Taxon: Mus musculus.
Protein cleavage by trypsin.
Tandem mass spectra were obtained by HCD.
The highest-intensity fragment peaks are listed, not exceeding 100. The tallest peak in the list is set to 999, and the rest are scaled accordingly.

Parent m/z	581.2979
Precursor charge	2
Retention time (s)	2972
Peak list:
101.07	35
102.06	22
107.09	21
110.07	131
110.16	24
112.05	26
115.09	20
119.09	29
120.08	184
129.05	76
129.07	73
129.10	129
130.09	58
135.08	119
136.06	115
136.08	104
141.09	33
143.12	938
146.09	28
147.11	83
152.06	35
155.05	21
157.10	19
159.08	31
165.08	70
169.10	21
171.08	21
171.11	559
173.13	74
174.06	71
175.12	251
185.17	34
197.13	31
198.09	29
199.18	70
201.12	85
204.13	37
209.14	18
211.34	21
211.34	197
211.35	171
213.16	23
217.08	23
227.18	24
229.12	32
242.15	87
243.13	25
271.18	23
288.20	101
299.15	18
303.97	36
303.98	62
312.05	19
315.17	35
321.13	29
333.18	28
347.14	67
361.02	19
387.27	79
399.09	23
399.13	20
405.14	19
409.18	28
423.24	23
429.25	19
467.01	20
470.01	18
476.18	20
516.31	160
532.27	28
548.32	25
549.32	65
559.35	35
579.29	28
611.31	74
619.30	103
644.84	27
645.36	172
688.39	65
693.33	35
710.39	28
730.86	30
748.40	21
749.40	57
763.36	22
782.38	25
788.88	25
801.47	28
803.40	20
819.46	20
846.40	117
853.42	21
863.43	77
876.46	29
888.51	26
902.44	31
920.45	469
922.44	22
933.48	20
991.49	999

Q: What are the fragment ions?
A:
- 991.49: y8
- 143.12: a2
- 171.11: b2
- 920.45: y7
- 175.12: y1
- 645.36: y5
- 516.31: y4
- 846.40: y6-NH3
- 288.20: y2
- 242.15: b3
- 201.12: internal EV-CO
- 387.27: y3
- 863.43: y6
- 129.07: internal AG
- 347.14: internal AGW(diox)
- 101.07: internal AG-CO
- 185.17: internal VL-CO
- 229.12: internal EV
- 902.44: y7-H2O
- 213.16: internal VL
- 271.18: y2-NH3
- 102.06: E immonium
- 476.18: internal AGW(diox)E
- 405.14: internal GW(diox)E

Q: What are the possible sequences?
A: AVAGW(diox)EEVLR (90%)